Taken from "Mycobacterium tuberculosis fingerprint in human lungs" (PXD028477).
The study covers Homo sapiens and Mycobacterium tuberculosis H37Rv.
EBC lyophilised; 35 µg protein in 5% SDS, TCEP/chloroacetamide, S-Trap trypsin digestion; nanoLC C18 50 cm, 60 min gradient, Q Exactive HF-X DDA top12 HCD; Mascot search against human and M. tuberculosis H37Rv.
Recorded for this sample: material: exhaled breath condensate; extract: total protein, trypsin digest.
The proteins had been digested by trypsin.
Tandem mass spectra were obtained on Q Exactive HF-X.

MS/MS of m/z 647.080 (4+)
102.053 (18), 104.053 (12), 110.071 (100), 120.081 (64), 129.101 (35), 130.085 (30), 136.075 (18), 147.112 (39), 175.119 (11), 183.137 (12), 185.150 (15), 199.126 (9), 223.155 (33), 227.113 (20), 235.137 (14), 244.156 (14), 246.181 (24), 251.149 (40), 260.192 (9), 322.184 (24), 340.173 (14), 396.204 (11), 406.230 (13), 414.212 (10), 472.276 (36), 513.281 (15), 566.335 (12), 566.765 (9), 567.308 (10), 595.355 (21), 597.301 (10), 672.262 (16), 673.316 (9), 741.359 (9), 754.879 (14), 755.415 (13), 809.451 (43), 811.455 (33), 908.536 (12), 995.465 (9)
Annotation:
E immonium	102.05
H immonium	110.07
F immonium	120.08
y1-H2O	129.10
y1-NH3	130.09
Y immonium	136.08
y1	147.11
a2	223.16
y2	246.18
b2	251.15
b3-H2O	396.20
y7++	406.23
b3	414.21
y4	472.28
b4	513.28
b13++	754.88
b6	755.42
y7	811.46
Top candidate: HLYVLEFSDHPGIHEPLEPEVK
Chance of being right: 0.90
Mods: none | Chemical formula: C120H177N29O35 | Calculated mass: 2584.2962 Da | Backbone bonds with an ion: 9 of 21 | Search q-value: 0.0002 | Observed mass: 2584.291 Da | Order not shown by the fragments: H1-L2, L5-E6, F7-I13, H14-E15, P16-E18, P19-E20